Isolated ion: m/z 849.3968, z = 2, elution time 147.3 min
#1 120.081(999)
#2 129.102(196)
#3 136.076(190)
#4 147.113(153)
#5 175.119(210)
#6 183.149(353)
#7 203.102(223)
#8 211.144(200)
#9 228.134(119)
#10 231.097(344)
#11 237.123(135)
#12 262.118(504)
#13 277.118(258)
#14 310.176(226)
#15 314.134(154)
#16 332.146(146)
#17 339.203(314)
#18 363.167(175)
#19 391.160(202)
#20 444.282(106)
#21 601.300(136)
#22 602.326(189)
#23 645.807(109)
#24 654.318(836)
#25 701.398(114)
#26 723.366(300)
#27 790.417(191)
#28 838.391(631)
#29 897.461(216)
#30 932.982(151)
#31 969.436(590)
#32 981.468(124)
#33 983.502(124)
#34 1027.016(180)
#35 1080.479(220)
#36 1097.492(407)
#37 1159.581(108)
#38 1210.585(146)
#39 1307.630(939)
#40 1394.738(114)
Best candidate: GGFEPIQMN(deam)GQEVYK
Conf.: 0.99
Also possible: nothing close
Elemental formula: C75H112N18O25S
Monoisotopic mass: 1696.7767 Da
Bonds covered: 9 of 14
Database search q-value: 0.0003
Neutral mass: 1696.779 Da
Peak identities: 120.081 (imm(F)) | 129.102 (y1-H2O) | 136.076 (imm(Y)) | 147.113 (y1) | 183.149 (PI-CO internal) | 211.144 (PI internal) | 262.118 (b3) | 277.118 (FE internal) | 310.176 (y2) | 339.203 (PIQ internal) | 363.167 (a4) | 391.160 (b4) | 601.300 (b6) | 645.807 (y11-NH3^2+) | 654.318 (y11^2+) | 723.366 (y6) | 838.391 (y7) | 969.436 (y8) | 1097.492 (y9) | 1210.585 (y10) | 1307.630 (y11)

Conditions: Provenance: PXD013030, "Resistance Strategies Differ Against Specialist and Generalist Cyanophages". The protein sample was treated with trypsin for digestion. For these measurements the instrument was Q Exactive and fragmentation was done by HCD.